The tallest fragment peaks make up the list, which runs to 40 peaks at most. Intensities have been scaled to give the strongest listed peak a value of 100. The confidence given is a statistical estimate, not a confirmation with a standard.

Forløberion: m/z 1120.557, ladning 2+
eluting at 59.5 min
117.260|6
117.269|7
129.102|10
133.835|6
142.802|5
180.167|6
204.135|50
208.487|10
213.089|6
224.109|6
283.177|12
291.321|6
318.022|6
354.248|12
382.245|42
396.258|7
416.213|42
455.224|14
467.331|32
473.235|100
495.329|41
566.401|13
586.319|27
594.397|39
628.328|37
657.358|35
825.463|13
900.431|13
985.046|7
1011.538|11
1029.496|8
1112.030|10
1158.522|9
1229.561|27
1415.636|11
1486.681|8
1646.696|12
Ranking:
1. [Delta:H(2)C(2)]-KGAVLVC[Carbamidomethyl]AWAEEGADALGPDGK (prob. 85%)
2. none of these (prob. 15%)
Modified residues: an acetaldehyde adduct on the N-terminus and carbamidomethylation on C7
Calculated mass: 2239.0943 Da
Explained intensity: 84%
Source protein: Ketohexokinase (KHK, P50053)
Protein positions: 217-238
Residues whose order the peaks leave open: K1-A3, G13-D15, P19-D20, G21-K22
Assignments: y1-H2O 129.10, y2 204.14, b3 283.18, a4 354.25, b4 382.25, y4 416.21, y5-H2O 455.22, a5 467.33, y5 473.24, b5 495.33, a6 566.40, y6 586.32, b6 594.40, y7 657.36, b8 825.46, y10 900.43, b9 1011.54, y11 1029.50, p-NH3²⁺ 1112.03, y12 1158.52, y13 1229.56, y14 1415.64, y15 1486.68, y16 1646.70

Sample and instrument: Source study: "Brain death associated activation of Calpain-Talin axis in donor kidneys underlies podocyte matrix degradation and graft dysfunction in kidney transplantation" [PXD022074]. Species: Homo sapiens. Recorded for this sample: run type: fraction series; material: kidney cortex biopsy, pooled; fraction: gel slice 17. Proteins were cut into peptides with trypsin. Acquired on Q Exactive HF.